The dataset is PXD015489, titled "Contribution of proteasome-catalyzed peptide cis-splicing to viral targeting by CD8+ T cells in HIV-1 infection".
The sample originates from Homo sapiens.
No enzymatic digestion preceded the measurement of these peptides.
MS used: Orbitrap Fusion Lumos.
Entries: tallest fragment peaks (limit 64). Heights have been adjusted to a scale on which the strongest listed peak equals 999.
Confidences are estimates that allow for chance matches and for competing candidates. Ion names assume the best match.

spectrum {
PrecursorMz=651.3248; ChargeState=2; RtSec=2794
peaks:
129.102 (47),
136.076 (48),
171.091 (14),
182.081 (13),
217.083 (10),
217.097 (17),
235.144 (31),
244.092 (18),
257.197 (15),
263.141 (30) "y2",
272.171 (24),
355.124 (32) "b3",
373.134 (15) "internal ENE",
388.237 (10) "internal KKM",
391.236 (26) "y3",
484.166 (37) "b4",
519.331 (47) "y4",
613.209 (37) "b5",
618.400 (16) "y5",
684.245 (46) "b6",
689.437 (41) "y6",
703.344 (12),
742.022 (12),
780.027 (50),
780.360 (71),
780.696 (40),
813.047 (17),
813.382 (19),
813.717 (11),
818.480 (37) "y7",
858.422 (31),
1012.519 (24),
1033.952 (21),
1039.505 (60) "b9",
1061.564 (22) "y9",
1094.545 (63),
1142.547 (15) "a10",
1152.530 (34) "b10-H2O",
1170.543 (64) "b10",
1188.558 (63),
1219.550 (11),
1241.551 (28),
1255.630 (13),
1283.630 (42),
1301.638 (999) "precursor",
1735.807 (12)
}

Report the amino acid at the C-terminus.
It is leucine or isoleucine (L/I).

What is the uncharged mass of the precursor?
1300.635 Da, which is the difference m/z − 1.00728 multiplied by 2.

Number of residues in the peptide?
Its length is 11 residues.

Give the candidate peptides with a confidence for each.
[-17.0265]-QENEEAVKKML
Posterior probability: 0.99

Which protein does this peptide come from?
Telomeric repeat-binding factor 2-interacting protein 1 (TERF2IP, Q9NYB0), residues 244 to 254.

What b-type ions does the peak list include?
b3, b4, b5, b6, b9 and b10.

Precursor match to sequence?
The error is +1.3 ppm relative to the theoretical m/z of 651.3239.